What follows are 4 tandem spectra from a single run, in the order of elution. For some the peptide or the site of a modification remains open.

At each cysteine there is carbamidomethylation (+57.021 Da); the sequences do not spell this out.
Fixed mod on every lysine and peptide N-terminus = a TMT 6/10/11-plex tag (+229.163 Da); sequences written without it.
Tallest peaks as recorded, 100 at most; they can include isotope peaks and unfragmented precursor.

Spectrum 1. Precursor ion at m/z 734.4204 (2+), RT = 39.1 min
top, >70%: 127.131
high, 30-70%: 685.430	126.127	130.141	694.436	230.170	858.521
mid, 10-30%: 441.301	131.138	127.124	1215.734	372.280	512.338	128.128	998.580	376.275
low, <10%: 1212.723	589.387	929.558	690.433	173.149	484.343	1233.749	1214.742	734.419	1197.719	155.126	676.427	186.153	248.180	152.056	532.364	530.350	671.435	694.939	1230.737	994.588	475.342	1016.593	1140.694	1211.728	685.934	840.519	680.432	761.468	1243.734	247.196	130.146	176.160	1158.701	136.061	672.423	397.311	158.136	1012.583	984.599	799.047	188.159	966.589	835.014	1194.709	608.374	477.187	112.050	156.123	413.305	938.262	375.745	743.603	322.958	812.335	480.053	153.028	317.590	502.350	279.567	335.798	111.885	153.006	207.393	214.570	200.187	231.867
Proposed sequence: unidentified

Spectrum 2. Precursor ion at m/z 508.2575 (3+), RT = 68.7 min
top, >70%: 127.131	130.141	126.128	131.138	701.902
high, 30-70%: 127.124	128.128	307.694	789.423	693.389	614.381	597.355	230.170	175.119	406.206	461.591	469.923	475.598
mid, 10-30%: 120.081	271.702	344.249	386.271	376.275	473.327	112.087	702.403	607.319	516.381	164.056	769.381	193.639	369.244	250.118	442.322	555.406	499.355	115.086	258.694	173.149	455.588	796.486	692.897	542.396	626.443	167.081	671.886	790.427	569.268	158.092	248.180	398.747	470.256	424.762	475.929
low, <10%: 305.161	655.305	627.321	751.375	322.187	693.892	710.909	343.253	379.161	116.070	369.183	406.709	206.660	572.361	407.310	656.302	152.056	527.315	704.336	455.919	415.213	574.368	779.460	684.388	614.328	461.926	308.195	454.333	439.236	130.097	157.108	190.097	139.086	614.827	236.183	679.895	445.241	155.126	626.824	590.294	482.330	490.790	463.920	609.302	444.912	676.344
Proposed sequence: no confident match

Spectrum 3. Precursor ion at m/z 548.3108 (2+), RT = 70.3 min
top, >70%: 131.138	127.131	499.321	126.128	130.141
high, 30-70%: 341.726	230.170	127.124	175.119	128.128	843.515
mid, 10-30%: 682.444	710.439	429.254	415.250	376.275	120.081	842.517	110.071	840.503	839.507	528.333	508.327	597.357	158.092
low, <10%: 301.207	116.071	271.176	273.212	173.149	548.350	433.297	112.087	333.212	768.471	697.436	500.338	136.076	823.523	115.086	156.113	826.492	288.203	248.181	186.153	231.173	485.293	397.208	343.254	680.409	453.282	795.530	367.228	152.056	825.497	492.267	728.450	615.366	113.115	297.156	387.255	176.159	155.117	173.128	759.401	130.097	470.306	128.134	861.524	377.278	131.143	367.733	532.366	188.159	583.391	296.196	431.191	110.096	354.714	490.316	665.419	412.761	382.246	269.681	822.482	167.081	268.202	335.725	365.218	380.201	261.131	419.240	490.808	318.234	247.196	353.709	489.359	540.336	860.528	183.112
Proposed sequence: ANLS(ph)LLR
Certainty: 0.90
Species: Homo sapiens
Annotated peaks: 112.087 imm(R-NH3), 126.128 reporter ion, 127.124 reporter ion, 127.131 reporter ion, 128.128 reporter ion, 128.134 reporter ion, 130.141 reporter ion, 131.138 reporter ion, 131.143 reporter ion, 158.092 y1-NH3, 175.119 y1, 230.170 whole tag, 231.173 whole tag iso1, 271.176 y2-NH3, 273.212 a1, 288.203 y2, 301.207 b1, 387.255 a2, 415.250 b2, 470.306 y4-H3PO4, 499.321 precursor-H3PO4^2+, 500.338 a3, 528.333 b3, 583.391 y5-H3PO4, 597.357 b4-H3PO4, 697.436 y6-H3PO4, 710.439 b5-H3PO4, 823.523 b6-H3PO4

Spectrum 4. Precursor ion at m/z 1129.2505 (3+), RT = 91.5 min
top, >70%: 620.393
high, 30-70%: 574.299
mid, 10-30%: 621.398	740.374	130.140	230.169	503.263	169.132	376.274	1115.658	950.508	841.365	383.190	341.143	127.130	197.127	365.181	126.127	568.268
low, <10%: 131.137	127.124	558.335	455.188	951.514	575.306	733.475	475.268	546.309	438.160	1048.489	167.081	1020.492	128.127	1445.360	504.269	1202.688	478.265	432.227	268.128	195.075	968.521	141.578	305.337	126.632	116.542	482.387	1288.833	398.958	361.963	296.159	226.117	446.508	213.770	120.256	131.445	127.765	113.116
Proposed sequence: DSAAPS(ph)PIPGADNLSADPVVSPPTSIPFK
Certainty: 0.90
Species: Homo sapiens
Annotated peaks: 126.127 reporter ion, 127.124 reporter ion, 127.130 reporter ion, 128.127 reporter ion, 130.140 reporter ion, 131.137 reporter ion, 169.132 PV-CO internal, 197.127 PV internal, 226.117 PGA internal, 230.169 whole tag, 296.159 PPT internal, 341.143 PGAD internal, 376.274 y1, 383.190 ADPV internal, 432.227 b2, 455.188 PGADN internal, 475.268 a3, 503.263 b3, 504.269 b3 iso1, 546.309 a4, 558.335 y8^2+, 568.268 PGADNL internal, 574.299 b4, 575.306 b4 iso1, 620.393 y3, 621.398 y3 iso1, 733.475 y4, 740.374 b6-H3PO4, 950.508 b8-H3PO4, 951.514 b8-H3PO4 iso1, 1020.492 a8, 1048.489 b8, 1115.658 y8, 1202.688 y9

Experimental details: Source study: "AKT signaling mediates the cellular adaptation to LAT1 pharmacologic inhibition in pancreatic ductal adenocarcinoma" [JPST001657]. The specimen is from Homo sapiens. The protease used was trypsin. Acquired on Q Exactive.